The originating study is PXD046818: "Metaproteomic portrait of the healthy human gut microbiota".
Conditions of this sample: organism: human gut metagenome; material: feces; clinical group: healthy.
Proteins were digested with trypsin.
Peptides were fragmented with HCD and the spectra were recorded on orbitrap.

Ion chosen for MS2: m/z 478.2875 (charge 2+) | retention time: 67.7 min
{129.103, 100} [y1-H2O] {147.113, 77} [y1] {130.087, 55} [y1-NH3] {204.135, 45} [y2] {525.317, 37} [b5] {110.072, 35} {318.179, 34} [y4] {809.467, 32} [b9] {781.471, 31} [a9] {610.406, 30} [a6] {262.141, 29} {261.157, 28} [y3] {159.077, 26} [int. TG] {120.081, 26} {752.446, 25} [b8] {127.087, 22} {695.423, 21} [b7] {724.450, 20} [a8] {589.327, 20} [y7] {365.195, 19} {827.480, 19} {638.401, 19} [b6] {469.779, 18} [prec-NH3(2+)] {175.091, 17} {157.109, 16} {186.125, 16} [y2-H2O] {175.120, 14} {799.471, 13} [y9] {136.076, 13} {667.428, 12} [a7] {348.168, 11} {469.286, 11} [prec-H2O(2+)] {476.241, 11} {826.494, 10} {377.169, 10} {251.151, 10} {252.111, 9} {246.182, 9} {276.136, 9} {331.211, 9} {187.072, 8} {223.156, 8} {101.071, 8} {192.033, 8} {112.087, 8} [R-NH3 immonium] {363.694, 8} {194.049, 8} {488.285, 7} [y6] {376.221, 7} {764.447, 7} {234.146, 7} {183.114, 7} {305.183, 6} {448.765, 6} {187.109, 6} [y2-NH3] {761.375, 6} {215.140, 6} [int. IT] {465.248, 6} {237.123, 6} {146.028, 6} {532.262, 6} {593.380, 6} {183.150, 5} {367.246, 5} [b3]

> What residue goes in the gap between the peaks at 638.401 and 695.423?
The gap comes to 57.022. The residue that fits is glycine (G), residue mass 57.021.

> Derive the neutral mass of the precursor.
It comes to 954.560 Da, via (m/z − 1.00728) × 2.

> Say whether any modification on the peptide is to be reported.
No, none.

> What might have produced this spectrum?
RPITGLGGGK
Confidence: firm

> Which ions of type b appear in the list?
b3, b5, b6, b7, b8 and b9.